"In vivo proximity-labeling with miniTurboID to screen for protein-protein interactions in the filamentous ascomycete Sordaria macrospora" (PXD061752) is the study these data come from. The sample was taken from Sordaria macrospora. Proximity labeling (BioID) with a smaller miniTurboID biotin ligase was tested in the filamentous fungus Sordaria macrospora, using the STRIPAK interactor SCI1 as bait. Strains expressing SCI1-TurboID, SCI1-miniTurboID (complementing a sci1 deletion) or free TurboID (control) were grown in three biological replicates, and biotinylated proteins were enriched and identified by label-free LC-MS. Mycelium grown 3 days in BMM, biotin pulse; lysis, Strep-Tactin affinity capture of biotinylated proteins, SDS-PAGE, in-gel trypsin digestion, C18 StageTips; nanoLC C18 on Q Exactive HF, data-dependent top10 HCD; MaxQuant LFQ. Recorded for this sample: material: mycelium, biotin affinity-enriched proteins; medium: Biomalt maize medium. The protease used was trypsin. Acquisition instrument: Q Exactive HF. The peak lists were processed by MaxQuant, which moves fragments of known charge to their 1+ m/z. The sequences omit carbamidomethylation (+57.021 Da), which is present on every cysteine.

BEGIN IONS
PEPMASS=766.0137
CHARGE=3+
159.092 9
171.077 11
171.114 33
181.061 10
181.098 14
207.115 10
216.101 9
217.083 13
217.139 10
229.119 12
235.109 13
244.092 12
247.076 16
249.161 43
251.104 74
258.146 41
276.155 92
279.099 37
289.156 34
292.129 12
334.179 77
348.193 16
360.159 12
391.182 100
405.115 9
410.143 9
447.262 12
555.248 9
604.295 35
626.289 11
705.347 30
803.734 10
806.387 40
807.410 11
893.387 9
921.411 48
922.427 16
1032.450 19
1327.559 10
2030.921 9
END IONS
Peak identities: 391.182: y3 | 276.155: y2 | 334.179: b3 | 251.104: YD-CO internal | 921.411: y8 | 258.146: y2-H2O | 806.387: y7 | 279.099: YD internal | 604.295: y5 | 171.114: b2 | 705.347: y6 | 1032.450: y9-NH3 | 348.193: AYL internal | 247.076: DM internal | 217.083: DT internal | 235.109: AY internal | 447.262: b4 | 229.119: ID internal | 244.092: QD internal | 292.129: YQ internal | 360.159: DMI internal | 1327.559: y11 | 555.248: YLYD internal
Peptide call: VAYLYDMIDYQDTTNVDEK - 0.99
Bonds covered: 10 of 18
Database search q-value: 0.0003
Order not fixed by the main ion series: V1-A2, Y5-I8, D9-Q11, N15-V16, E18-K19